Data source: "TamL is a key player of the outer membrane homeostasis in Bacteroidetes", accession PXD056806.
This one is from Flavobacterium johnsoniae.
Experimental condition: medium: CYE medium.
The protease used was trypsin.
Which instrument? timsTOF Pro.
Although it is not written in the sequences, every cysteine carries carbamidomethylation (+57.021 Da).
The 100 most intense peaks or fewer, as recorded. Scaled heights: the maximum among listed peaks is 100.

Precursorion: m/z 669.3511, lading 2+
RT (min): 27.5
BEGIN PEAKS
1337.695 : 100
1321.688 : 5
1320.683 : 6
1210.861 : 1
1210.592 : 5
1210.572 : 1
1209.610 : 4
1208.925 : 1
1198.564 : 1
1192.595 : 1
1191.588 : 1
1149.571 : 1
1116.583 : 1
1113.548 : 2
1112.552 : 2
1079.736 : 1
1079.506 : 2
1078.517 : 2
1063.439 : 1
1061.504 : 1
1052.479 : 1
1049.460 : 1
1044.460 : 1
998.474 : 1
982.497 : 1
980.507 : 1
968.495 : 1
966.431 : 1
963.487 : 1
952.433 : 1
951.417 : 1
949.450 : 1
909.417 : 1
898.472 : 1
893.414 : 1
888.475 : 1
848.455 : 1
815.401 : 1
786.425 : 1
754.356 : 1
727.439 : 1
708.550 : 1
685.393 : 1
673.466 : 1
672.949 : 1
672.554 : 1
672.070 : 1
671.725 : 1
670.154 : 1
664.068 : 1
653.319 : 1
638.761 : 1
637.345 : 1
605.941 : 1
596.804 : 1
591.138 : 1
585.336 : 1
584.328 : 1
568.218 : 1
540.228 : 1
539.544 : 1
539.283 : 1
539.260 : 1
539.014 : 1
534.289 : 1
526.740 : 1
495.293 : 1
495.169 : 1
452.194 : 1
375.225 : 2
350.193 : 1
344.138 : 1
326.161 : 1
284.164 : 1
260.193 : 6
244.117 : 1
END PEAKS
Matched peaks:
m/z 1337.695: p
m/z 260.193: y2
m/z 1209.610: y11
m/z 1078.517: b10
m/z 1112.552: y10
m/z 375.225: y3
m/z 1113.548: y10 isotope
m/z 963.487: b9
m/z 685.393: b7
m/z 1191.588: b11
m/z 596.804: y11-NH3++
m/z 968.495: y8
m/z 1061.504: b10-NH3
m/z 653.319: y5
m/z 284.164: b6-NH3++
m/z 848.455: b8
m/z 1192.595: b11 isotope
m/z 754.356: y6
Best hit: KPGSTITYDDLK
ID confidence: very high, 99%
Lower-ranked matches: none found
Molecular formula: C59H96N14O21; Bond coverage: 9 of 11; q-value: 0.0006; Peptide ends: one end was not made by the enzyme; Order not fixed by the main ion series: G3-S4, T5-I6